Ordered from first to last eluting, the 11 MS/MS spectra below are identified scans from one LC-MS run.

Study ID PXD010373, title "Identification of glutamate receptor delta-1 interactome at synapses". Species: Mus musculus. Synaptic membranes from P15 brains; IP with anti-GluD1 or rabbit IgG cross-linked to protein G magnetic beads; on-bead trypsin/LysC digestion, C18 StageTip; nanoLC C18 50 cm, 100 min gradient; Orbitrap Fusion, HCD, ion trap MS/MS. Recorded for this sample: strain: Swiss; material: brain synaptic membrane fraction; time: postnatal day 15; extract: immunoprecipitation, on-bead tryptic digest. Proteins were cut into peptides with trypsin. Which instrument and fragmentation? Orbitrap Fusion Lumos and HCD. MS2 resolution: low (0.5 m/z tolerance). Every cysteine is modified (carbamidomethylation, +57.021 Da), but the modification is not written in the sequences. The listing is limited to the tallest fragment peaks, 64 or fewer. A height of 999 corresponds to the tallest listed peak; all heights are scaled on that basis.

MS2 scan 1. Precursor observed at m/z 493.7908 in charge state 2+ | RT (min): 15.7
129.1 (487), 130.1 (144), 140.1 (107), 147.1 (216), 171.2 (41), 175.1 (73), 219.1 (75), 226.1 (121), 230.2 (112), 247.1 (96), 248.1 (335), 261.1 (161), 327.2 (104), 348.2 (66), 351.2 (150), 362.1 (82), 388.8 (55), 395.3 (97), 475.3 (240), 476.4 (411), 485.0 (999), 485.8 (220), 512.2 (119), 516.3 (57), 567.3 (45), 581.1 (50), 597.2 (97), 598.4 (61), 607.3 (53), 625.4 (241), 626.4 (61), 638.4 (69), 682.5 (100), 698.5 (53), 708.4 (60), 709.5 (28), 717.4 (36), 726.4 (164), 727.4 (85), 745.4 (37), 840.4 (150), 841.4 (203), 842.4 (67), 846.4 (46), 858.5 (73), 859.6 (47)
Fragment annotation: 147.1 = y1+, 261.1 = y2+, 362.1 = y3+, 475.3 = y4+, 717.4 = y6+, 512.2 = b4+, 625.4 = b5+, 726.4 = b6+, 840.4 = b7+, 129.1 = y1-H2O+, 607.3 = b5-H2O+, 708.4 = b6-H2O+, 698.5 = a6+, 485.0 = parent-H2O++, 626.4 = b5+ iso1, 727.4 = b6+ iso1
Potential peptides:
  LRNQLTNK (confidence 0.99)
Modifications: none | Monoisotopic mass: 985.5669 Da | From protein: Golgin subfamily A member 5 (Golga5, Q9QYE6)

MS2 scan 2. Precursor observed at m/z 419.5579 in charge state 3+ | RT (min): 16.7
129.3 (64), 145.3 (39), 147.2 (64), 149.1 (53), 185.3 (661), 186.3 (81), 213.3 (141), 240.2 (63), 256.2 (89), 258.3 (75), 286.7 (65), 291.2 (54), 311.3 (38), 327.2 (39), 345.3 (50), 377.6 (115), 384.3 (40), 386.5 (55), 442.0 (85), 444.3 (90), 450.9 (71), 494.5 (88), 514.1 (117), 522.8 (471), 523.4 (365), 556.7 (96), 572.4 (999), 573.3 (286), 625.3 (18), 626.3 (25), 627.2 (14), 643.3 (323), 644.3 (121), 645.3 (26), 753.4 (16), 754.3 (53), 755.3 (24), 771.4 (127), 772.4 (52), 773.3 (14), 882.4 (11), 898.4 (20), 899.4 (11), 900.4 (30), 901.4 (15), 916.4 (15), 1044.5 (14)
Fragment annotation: 147.2 = y1+, 572.4 = y5+, 286.7 = y5++, 643.3 = y6+, 771.4 = y7+, 386.5 = y7++, 900.4 = y8+, 450.9 = y8++, 494.5 = y9++, 1044.5 = y10+, 522.8 = y10++, 213.3 = b2+, 129.3 = y1-H2O+, 626.3 = y6-NH3+, 442.0 = y8-H2O++, 514.1 = y10-H2O++, 185.3 = a2+, 377.6 = y7-H2O++ or y7-NH3++, 573.3 = y5+ iso1, 644.3 = y6+ iso1, 772.4 = y7+ iso1, 901.4 = y8+ iso1
Potential peptides:
  LVGSEQAPGRDK (confidence 0.99)
Modifications: none | Monoisotopic mass: 1255.6521 Da | From protein: Rab-like protein 6 (Rabl6, Q5U3K5)

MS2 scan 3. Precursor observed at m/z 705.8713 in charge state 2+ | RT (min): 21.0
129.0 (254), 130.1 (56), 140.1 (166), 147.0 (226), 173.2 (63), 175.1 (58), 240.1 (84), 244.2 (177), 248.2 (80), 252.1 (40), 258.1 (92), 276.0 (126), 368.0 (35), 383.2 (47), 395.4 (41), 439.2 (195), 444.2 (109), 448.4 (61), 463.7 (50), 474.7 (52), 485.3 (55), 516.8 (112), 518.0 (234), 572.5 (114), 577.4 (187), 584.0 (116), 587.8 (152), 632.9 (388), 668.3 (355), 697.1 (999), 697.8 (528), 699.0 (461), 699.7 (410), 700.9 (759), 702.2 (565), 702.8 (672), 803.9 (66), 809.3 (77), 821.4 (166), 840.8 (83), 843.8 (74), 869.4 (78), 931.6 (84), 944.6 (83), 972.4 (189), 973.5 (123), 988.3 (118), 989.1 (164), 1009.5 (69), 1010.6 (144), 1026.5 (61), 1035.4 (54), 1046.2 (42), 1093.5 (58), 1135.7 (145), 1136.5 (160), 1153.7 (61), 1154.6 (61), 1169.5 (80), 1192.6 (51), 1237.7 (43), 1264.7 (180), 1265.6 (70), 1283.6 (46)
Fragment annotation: 147.0 = y1+, 276.0 = y2+, 439.2 = y3+, 1153.7 = y9+, 577.4 = y9++, 258.1 = b2+, 972.4 = b8+, 1135.7 = b9+, 1264.7 = b10+, 129.0 = y1-H2O+, 1136.5 = y9-NH3+, 240.1 = b2-H2O+, 632.9 = b10++ or y10-H2O++, 697.1 = parent-H2O++, 697.8 = parent-NH3++, 973.5 = b8+ iso1
Potential peptides:
  KEFRNPSIYEK (confidence 0.90)
Modifications: none | Monoisotopic mass: 1409.7303 Da | From protein: SAP30-binding protein (Sap30bp, Q02614)

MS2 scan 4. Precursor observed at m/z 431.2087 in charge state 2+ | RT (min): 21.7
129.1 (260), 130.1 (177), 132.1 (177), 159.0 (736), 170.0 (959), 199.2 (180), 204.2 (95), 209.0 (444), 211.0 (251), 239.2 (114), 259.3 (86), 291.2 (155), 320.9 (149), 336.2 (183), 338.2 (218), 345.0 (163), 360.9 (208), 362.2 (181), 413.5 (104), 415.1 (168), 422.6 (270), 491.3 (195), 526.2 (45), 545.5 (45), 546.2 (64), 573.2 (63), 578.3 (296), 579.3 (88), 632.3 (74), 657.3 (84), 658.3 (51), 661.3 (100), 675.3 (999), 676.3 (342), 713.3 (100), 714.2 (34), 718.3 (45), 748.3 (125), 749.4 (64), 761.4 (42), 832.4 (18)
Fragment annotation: 204.2 = y2+, 291.2 = y3+, 362.2 = y4+, 491.3 = y5+, 578.3 = y6+, 675.3 = y7+, 338.2 = y7++, 129.1 = y1-H2O+, 657.3 = y7-H2O+, 579.3 = y6+ iso1, 676.3 = y7+ iso1
Potential peptides:
  WPSEASGK (confidence 0.99)
Modifications: none | Monoisotopic mass: 860.4028 Da | From protein: Transport and Golgi organization protein 1 homolog (Mia3, Q8BI84)

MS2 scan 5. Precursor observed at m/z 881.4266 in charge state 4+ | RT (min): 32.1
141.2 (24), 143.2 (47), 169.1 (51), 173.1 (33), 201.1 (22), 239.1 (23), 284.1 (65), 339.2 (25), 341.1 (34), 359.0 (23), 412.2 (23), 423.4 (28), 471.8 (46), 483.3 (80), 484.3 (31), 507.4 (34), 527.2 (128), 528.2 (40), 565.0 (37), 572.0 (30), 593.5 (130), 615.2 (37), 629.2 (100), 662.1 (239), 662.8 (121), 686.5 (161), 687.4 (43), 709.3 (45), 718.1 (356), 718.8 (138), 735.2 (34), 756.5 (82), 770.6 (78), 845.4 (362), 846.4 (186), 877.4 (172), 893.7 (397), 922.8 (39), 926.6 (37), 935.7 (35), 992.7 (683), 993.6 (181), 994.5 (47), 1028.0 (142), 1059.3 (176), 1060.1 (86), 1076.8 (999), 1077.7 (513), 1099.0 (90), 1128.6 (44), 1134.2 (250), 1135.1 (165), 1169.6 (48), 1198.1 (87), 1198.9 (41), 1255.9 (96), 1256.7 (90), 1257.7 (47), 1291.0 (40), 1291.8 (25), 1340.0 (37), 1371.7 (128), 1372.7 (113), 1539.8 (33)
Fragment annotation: 992.7 = y19++, 662.1 = y19+++, 1028.0 = y20++, 1076.8 = y21++, 718.1 = y21+++, 1134.2 = y22++, 1169.6 = y23++, 1198.1 = y24++, 1255.9 = y25++, 1291.0 = y26++, 1340.0 = y27++, 893.7 = y27+++, 483.3 = b5+, 339.2 = b7++, 845.4 = b9+, 423.4 = b9++, 471.8 = b10++, 507.4 = b11++, 1128.6 = b12+, 565.0 = b12++, 593.5 = b13++, 629.2 = b14++, 1371.7 = b15+, 686.5 = b15++, 1539.8 = b17+, 770.6 = b17++, 527.2 = y5-NH3+, 756.5 = b8-H2O+ or y22+++, 484.3 = b5+ iso1, 528.2 = y5-NH3+ iso1, 846.4 = b9+ iso1, 1372.7 = b15+ iso1
Potential peptides:
  ASAPRPPPAPADGADPAPVEESEARPDGEGSPSKGR (confidence 0.90)
Modifications: none | Monoisotopic mass: 3521.6771 Da | From protein: Breakpoint cluster region protein (Bcr, Q6PAJ1)

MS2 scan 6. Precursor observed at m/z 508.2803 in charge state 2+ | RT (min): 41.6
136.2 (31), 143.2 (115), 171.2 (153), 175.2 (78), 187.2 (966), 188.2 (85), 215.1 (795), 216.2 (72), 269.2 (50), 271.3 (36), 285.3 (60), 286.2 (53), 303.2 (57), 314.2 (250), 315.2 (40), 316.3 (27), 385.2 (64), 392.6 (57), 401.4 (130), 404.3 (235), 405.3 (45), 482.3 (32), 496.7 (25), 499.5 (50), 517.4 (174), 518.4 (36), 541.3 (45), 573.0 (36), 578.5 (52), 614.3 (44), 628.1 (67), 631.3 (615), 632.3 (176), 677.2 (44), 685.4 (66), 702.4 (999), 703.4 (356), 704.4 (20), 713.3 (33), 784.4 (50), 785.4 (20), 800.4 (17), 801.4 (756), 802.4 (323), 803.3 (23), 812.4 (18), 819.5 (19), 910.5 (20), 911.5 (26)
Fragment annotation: 175.2 = y1+, 303.2 = y2+, 404.3 = y3+, 517.4 = y4+, 631.3 = y5+, 702.4 = y6+, 801.4 = y7+, 401.4 = y7++, 215.1 = b2+, 314.2 = b3+, 385.2 = b4+, 713.3 = b7+, 285.3 = y2-H2O+, 614.3 = y5-NH3+, 784.4 = y7-NH3+, 482.3 = b5-NH3+, 187.2 = a2+, 405.3 = y3+ iso1, 518.4 = y4+ iso1, 632.3 = y5+ iso1, 703.4 = y6+ iso1, 785.4 = y7-NH3+ iso1, 802.4 = y7+ iso1
Potential peptides:
  DVVANLTQR (confidence 0.99)
Modifications: none | Monoisotopic mass: 1014.5458 Da | From protein: Rho guanine nucleotide exchange factor 11 (Arhgef11, Q68FM7)

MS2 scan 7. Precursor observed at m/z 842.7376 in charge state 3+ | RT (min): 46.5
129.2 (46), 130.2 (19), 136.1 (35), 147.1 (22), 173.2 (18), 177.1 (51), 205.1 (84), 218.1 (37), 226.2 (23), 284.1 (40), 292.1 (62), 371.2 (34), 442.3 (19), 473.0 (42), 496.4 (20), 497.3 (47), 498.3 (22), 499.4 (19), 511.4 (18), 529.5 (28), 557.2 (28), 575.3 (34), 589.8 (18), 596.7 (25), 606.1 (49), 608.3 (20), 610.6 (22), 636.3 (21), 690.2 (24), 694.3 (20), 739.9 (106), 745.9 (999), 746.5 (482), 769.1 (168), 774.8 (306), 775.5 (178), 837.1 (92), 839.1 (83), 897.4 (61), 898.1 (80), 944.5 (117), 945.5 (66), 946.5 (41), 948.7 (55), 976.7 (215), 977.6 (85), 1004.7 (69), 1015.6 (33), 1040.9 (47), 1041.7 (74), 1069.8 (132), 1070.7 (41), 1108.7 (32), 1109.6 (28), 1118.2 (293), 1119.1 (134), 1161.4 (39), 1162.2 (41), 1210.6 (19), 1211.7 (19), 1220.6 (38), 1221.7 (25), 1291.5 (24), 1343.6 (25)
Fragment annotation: 147.1 = y1+, 218.1 = y2+, 944.5 = y9+, 473.0 = y9++, 529.5 = y10++, 1220.6 = y11+, 897.4 = y17++, 976.7 = y19++, 1069.8 = y21++, 1118.2 = y22++, 745.9 = y22+++, 774.8 = y23+++, 205.1 = b2+, 292.1 = b3+, 575.3 = b6+, 129.2 = y1-H2O+, 739.9 = y22-H2O+++, 371.2 = b4-H2O+, 557.2 = b6-H2O+, 177.1 = a2+, 769.1 = y23-H2O+++ or y23-NH3+++, 837.1 = parent-H2O+++, 136.1 = imm Y, 945.5 = y9+ iso1, 1221.7 = y11+ iso1
Potential peptides:
  GFSPGEGTSEGNSVYLPKPSTSEAK (confidence 0.90)
Modifications: none | Monoisotopic mass: 2525.1922 Da | From protein: Microtubule-associated tumor suppressor candidate 2 homolog (Mtus2, Q3UHD3)

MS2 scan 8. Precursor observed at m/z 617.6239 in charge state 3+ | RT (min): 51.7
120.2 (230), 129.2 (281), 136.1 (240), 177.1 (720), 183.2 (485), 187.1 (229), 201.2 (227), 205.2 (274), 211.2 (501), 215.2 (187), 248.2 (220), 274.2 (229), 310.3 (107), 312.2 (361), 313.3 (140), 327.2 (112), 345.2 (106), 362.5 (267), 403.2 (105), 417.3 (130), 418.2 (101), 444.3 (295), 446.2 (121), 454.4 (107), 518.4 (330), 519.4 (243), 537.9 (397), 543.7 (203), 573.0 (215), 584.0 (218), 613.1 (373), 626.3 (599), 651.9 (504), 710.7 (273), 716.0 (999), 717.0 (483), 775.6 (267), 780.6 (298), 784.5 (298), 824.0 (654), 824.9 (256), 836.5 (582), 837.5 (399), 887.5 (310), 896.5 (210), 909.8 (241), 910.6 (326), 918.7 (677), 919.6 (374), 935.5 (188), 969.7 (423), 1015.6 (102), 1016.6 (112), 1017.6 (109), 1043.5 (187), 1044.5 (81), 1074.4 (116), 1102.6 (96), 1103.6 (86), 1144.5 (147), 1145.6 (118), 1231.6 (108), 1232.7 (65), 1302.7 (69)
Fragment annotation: 896.5 = y7+, 1043.5 = y8+, 1144.5 = y9+, 573.0 = y9++, 1231.6 = y10+, 1302.7 = y11+, 651.9 = y11++, 716.0 = y13++, 780.6 = y14++, 824.0 = y15++, 205.2 = b2+, 211.2 = b4++, 187.1 = b2-H2O+, 274.2 = b3-H2O+, 403.2 = b4-H2O+, 345.2 = b8-H2O++, 177.1 = a2+, 120.2 = imm F, 136.1 = imm Y, 1044.5 = y8+ iso1, 1145.6 = y9+ iso1, 1232.7 = y10+ iso1
Potential peptides:
  GFSEGAASTFDYSLKDR (confidence 0.99)
Modifications: none | Monoisotopic mass: 1849.8483 Da | From protein: Intermembrane lipid transfer protein VPS13C (Vps13c, Q8BX70)

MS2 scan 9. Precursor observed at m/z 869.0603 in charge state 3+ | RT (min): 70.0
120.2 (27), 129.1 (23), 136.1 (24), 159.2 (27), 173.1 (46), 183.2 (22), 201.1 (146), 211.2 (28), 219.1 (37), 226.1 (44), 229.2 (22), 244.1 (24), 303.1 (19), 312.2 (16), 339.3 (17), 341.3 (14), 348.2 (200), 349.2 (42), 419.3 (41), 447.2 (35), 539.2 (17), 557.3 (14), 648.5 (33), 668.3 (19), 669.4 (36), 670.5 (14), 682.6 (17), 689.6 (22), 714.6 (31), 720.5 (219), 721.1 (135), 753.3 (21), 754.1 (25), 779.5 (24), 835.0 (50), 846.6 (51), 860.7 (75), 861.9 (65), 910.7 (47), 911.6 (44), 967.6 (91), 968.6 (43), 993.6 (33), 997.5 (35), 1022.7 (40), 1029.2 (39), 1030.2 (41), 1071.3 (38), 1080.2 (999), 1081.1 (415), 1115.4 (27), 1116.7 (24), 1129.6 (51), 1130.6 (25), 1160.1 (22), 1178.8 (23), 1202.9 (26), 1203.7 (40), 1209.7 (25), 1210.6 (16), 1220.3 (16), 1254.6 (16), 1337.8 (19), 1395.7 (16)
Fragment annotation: 648.5 = y5+, 846.6 = y14++, 1080.2 = y18++, 720.5 = y18+++, 1129.6 = y19++, 201.1 = b2+, 348.2 = b3+, 447.2 = b4+, 1030.2 = b18++, 183.2 = b2-H2O+, 173.1 = a2+, 967.6 = y16++ or b9-H2O+, 120.2 = imm F, 136.1 = imm Y
Potential peptides:
  AEFVPQLEAEDDTSYFDTRSER (confidence 0.90)
Modifications: none | Monoisotopic mass: 2604.1616 Da | From protein: Microtubule-associated serine/threonine-protein kinase 3 (Mast3, Q3U214)

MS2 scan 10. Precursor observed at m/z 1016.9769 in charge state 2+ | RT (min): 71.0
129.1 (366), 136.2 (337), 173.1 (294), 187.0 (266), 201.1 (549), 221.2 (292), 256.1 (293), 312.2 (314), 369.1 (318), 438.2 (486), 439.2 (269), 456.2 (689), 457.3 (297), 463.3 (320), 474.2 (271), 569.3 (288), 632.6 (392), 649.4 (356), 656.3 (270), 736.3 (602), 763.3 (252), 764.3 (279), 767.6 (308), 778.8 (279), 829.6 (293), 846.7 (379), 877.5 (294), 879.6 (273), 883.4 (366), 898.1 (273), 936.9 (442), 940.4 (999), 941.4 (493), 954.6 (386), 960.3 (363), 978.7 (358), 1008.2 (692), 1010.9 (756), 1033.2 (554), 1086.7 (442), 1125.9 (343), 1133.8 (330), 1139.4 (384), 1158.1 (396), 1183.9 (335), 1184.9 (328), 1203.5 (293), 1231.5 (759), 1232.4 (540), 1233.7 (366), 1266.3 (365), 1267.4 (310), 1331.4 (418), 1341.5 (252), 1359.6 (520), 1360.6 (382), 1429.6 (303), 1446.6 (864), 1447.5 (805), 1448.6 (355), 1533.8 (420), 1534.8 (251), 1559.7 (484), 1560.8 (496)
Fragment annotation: 463.3 = y5+, 736.3 = y8+, 883.4 = y9+, 940.4 = y10+, 1231.5 = y12+, 1359.6 = y13+, 1446.6 = y14+, 1559.7 = y15+, 201.1 = b2+, 474.2 = b5+, 129.1 = y1-H2O+, 1341.5 = y13-H2O+, 456.2 = b5-H2O+, 569.3 = b6-H2O+, 656.3 = b7-H2O+, 173.1 = a2+, 1008.2 = parent-H2O++, 136.2 = imm Y, 941.4 = y10+ iso1, 1232.4 = y12+ iso1, 1360.6 = y13+ iso1, 1447.5 = y14+ iso1, 1560.8 = y15+ iso1
Potential peptides:
  SLSSVLSQYQGFSGEDGGSK (confidence 0.99)
Modifications: none | Monoisotopic mass: 2031.9385 Da | From protein: Mitochondrial ribosome-associated GTPase 2 (Mtg2, A2AFK4)

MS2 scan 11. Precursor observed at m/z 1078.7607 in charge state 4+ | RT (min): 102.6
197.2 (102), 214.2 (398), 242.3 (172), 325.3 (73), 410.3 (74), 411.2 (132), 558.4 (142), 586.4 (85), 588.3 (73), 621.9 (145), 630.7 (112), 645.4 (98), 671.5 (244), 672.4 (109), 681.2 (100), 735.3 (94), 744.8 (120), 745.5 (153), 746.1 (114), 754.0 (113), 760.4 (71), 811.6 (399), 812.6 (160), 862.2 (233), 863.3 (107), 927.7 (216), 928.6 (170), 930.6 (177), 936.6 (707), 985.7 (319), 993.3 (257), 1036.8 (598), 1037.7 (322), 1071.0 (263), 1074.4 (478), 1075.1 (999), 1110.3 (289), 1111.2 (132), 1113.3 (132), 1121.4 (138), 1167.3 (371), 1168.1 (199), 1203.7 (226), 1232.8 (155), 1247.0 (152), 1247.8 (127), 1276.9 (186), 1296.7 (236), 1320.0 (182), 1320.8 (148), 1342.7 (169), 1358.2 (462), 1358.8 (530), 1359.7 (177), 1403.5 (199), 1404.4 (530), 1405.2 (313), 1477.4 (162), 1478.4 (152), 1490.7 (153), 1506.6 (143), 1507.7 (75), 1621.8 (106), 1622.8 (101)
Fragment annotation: 558.4 = y5+, 645.4 = y6+, 1621.8 = y15+, 811.6 = y15++, 862.2 = y16++, 927.7 = y17++, 993.3 = y18++, 1036.8 = y19++, 1110.3 = y20++, 1167.3 = y21++, 1232.8 = y22++, 1320.0 = y24++, 1403.5 = y26++, 936.6 = y26+++, 1477.4 = y27++, 242.3 = b2+, 630.7 = b12++, 1506.6 = b14+, 754.0 = b14++, 1121.4 = b21++, 410.3 = b4-H2O+, 411.2 = b4-NH3+, 1342.7 = b13-NH3+, 214.2 = a2+, 1074.4 = parent-H2O++++, 1622.8 = y15+ iso1
Potential peptides:
  QIADFMASTSHAVFPASSMNFSMMTPINDLHTADSLNLAK (confidence 0.90)
Modifications: none | Monoisotopic mass: 4311.0109 Da | From protein: Beta-adducin (Add2, Q9QYB8)